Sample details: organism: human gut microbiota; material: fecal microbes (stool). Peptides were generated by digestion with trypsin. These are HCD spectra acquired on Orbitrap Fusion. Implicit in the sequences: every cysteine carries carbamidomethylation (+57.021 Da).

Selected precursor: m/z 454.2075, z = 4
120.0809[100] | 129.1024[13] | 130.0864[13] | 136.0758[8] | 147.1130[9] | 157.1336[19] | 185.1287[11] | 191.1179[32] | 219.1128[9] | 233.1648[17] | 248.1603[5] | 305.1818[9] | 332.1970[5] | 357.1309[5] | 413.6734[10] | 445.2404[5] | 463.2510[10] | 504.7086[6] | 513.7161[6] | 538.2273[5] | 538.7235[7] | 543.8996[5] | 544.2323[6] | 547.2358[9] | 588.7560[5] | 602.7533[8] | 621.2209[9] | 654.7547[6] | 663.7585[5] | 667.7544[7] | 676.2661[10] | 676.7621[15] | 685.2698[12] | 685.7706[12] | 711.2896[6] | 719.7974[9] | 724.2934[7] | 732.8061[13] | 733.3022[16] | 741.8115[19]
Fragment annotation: {"y1 +K": 147.1130, "y2 +T": 248.1603, "y3 +G": 305.1818, "y5 +GT": 463.2510, "y12(2+)": 685.2698, "y13(2+) +L": 741.8115, "b2 +LA": 185.1287, "b3 +F": 332.1970, "y1-H2O": 129.1024, "y1-NH3": 130.0864, "y5-H2O": 445.2404, "y12-H2O(2+)": 676.2661, "y12-NH3(2+)": 676.7621, "y13-H2O(2+)": 732.8061, "y13-NH3(2+)": 733.3022, "a2": 157.1336, "int AF-CO": 191.1179, "int AF": 219.1128, "imm(F)": 120.0809, "imm(Y)": 136.0758, "y12(2+) isotope": 685.7706}
Candidate: LAFLNNDYSQFGTGTK, carrying a calcium ion in place of two protons (+37.947 Da) at an undetermined site (0.40); alternatively something unlisted (0.60)